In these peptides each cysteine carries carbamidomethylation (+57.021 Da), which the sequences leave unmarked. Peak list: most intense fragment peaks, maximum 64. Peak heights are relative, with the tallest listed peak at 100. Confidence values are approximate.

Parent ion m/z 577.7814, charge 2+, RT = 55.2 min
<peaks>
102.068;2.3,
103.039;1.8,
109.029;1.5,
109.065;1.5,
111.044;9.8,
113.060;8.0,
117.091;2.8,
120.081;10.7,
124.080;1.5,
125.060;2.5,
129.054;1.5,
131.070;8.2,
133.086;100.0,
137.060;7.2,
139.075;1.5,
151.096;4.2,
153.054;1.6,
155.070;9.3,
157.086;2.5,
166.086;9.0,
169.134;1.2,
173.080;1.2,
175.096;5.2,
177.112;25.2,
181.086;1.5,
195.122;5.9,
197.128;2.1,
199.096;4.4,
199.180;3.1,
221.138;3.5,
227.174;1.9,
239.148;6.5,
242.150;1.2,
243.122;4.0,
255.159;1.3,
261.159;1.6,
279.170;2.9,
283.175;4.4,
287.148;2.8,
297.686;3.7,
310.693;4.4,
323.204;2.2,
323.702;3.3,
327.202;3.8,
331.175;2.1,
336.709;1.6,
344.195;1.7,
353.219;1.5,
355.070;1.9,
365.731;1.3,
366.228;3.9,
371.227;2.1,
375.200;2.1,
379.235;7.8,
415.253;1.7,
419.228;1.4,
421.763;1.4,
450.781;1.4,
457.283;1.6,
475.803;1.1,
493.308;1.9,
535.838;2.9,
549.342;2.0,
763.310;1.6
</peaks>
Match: SDGCPVFLLF
Estimated probability: 50%
Runners-up: another sequence or form (50%)
Observed mass: 1153.548 Da
Ions assigned: y1 = 166.086 | y2 = 279.170 | b7 = 763.310 | y2-H2O = 261.159 | F immonium = 120.081

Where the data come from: Biological source: Arabidopsis thaliana. Experimental condition: material: anthers; time: flower stage 12-15; genotype: wild type; extract: anti-FLAG immunoprecipitation. Digestion enzyme: trypsin. Tandem mass spectra were obtained on LTQ by means of HCD fragmentation.